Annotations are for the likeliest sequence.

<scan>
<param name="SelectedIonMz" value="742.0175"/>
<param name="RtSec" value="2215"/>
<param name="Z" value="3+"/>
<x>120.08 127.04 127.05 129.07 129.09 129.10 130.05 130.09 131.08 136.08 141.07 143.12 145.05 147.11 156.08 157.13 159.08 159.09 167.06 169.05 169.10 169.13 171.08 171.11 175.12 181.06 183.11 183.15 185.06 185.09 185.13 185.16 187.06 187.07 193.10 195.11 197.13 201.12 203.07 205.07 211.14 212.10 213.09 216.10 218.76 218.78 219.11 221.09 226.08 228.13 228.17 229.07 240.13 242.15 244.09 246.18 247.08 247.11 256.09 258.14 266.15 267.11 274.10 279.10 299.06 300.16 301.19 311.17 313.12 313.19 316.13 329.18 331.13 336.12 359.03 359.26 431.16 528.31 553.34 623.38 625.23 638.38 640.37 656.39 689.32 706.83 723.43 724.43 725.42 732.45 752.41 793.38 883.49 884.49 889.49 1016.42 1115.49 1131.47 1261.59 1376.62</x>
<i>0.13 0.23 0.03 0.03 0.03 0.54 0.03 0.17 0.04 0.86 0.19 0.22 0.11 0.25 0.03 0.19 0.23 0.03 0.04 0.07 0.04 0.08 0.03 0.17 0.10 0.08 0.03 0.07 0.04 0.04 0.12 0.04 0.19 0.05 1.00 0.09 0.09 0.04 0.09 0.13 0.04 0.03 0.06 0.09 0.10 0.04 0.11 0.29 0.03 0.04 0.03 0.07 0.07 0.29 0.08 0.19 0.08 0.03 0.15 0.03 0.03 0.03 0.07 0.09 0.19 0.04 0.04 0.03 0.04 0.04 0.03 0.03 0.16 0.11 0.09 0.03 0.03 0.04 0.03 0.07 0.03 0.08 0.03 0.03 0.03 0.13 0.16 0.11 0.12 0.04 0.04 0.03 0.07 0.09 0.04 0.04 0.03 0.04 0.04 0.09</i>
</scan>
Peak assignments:
- 129.10: y1-H2O
- 130.09: y1-NH3
- 136.08: Y immonium
- 147.11: y1
- 193.10: a2
- 216.10: internal SAG
- 221.09: b2
- 228.17: y2-H2O
- 242.15: internal AGI
- 244.09: internal GDA
- 246.18: y2
- 256.09: internal DSA-H2O
- 274.10: internal DSA
- 300.16: internal AID
- 313.19: internal AGIA
- 329.18: internal SAGI
- 331.13: internal DSAG
- 336.12: b3
- 359.26: y3
- 623.38: y5
- 752.41: y6
- 889.49: y7
- 1261.59: y11
- 1376.62: y12
Interpretation: GYDSAGIAIDGDAEHETYIVK
Confidence: high
Formula: C97H146N24O36
Theoretical neutral mass: 2223.0332 Da
Error: -1.1 ppm
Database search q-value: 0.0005
Neutral mass: 2223.031 Da

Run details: Proteolysis was carried out with trypsin. Run on Q Exactive, fragmented with HCD.